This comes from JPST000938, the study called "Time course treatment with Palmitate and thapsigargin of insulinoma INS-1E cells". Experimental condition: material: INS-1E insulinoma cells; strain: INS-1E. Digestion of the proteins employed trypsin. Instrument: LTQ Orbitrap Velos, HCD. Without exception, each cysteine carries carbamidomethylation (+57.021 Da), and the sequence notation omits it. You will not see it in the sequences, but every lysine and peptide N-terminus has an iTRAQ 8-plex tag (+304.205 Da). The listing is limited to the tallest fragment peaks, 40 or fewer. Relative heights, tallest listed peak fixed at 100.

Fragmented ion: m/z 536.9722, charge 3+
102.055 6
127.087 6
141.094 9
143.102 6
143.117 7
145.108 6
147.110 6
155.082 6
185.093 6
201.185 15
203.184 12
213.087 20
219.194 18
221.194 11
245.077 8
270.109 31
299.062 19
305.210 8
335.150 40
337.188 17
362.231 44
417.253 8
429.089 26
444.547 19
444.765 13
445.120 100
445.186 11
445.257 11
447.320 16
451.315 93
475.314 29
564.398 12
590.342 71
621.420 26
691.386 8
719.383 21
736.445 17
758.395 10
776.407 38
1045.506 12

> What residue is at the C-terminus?
Lysine (K)

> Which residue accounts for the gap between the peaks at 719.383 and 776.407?
The residue mass of glycine (G) is 57.021, which matches the gap of 57.024.

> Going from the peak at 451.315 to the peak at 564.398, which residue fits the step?
Gap of 113.083 observed, consistent with residue mass 113.084 for leucine or isoleucine (L/I).

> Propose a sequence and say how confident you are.
GIDEGPDGLK
Match probability: 0.99

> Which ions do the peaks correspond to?
E immonium at 102.055; internal GP-CO at 127.087; internal GP at 155.082; internal PD-CO at 185.093; internal PD at 213.087; internal DE at 245.077; internal GPD at 270.109; whole tag at 305.210; b1 at 362.231; y5++ at 417.253; a2 at 447.320; y1 at 451.315; b2 at 475.314; y2 at 564.398; b3 at 590.342; y3 at 621.420; a4 at 691.386; b4 at 719.383; y4 at 736.445; b5-H2O at 758.395; b5 at 776.407; b8 at 1045.506

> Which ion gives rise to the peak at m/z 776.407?
At m/z 776.407: b5, corresponding to the first 5 residues (GIDEG), charge 1+.

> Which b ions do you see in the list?
b1, b2, b3, b4, b5 and b8.

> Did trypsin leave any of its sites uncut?
It has none.

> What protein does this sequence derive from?
Glycerol-3-phosphate dehydrogenase [NAD(+)] (Gpd1l, D3ZAP9, Rattus norvegicus), residues 123 to 132 (not unique: other genes encoding it, 1).